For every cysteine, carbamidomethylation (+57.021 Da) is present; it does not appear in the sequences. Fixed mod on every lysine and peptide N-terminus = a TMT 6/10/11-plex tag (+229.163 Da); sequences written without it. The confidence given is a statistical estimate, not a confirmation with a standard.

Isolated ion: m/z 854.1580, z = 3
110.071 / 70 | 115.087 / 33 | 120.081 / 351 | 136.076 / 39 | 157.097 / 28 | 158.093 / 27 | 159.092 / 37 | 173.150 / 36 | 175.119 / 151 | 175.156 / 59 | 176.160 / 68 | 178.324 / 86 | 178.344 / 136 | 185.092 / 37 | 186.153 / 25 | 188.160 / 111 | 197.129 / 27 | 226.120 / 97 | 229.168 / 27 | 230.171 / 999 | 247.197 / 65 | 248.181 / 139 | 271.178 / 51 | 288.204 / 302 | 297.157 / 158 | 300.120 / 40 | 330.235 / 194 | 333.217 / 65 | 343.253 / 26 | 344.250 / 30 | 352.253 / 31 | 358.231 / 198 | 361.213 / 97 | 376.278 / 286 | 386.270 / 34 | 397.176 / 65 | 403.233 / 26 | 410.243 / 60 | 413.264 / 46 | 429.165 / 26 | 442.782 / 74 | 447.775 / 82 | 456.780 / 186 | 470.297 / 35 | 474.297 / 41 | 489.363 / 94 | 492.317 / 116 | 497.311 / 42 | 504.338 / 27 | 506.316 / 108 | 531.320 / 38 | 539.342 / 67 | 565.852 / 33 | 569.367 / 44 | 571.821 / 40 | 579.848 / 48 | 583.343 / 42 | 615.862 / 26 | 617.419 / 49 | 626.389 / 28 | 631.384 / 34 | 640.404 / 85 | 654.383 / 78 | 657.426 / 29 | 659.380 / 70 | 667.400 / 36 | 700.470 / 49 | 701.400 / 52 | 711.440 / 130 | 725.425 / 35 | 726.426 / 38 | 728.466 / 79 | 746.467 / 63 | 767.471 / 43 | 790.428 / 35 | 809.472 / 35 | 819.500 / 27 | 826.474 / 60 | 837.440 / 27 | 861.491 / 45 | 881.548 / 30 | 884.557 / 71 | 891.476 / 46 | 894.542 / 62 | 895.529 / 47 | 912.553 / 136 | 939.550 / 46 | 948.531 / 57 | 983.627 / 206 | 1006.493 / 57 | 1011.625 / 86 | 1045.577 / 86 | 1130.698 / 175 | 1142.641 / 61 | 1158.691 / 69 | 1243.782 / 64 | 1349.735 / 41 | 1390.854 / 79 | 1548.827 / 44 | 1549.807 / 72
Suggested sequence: RTVAAPSVFIFPPSDEQLK 0.99
PTMs: only the fixed ones
Elemental formula: C113[13C]8H192N26[15N]2O32
Intensity explained: 50%
What each peak is:
- tag ion, 230.171
- imm. F, 120.081
- y1, 376.278
- a8, 983.627
- b7 2+, 456.780
- a9, 1130.698
- b7, 912.553
- b5-NH3, 711.440
- b8 2+, 506.316
- y2, 489.363
- b8, 1011.625
- y7, 1045.577
- b4-NH3, 640.404
- b7-H2O 2+, 447.775
- b5, 728.466
- a7, 884.557
- b9, 1158.691
- int PPSD, 397.176
- y4, 746.467
- b7-H2O, 894.542
- y8, 1142.641
- y6, 948.531
- y3, 617.419
- a5, 700.470
- b9 2+, 579.848
- b7-NH3, 895.529
- b6 2+, 413.264
- y5, 861.491
- b3-NH3, 569.367
- b8-H2O 2+, 497.311
- y8 2+, 571.821
- int PSD, 300.120
- b2-NH3, 470.297
- b1, 386.270
- b4, 657.426
- int PSDE, 429.165
Likely co-fragmented peptide: MLGQMTDQVADLR, charge 2, m/z 853.95; its peaks: y1 175.119, y2 288.204, y3 403.233, b2 474.297, b3 531.320, b4 659.380, y6 701.400, b7 1006.493

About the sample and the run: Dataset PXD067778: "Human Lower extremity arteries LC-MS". Taxonomy: Homo sapiens. Sample conditions: material: lower extremity artery. Digestion of the proteins employed trypsin. The instrument in this experiment was TripleTOF 5600; ions were fragmented by HCD.